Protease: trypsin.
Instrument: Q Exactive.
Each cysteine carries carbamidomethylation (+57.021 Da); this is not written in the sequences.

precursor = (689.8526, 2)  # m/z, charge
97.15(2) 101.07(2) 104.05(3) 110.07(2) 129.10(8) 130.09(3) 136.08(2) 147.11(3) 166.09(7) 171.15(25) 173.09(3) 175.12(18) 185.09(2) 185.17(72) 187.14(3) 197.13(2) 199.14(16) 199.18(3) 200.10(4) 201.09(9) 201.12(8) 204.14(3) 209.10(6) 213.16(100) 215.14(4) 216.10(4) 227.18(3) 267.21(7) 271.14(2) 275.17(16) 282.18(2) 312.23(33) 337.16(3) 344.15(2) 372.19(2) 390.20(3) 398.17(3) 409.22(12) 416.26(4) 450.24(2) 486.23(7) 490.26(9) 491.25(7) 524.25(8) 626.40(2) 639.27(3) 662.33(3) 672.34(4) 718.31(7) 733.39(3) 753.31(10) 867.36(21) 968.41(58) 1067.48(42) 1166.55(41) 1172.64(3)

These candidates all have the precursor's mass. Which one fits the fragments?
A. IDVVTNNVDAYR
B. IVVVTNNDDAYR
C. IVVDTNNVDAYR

B.

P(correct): 99%
Peaks accounted for: 175.12 -> y1 +R, 409.22 -> y3 +AY, 524.25 -> y4 +D, 639.27 -> y5 +D, 753.31 -> y6 +N, 867.36 -> y7 +N, 968.41 -> y8 +T, 1067.48 -> y9 +V, 1166.55 -> y10 +V, 213.16 -> b2 +IV, 312.23 -> b3 +V, 185.17 -> a2, 171.15 -> int. VV-CO, 199.14 -> int. VV, 201.12 -> int. VT, 216.10 -> int. TN, 136.08 -> imm Y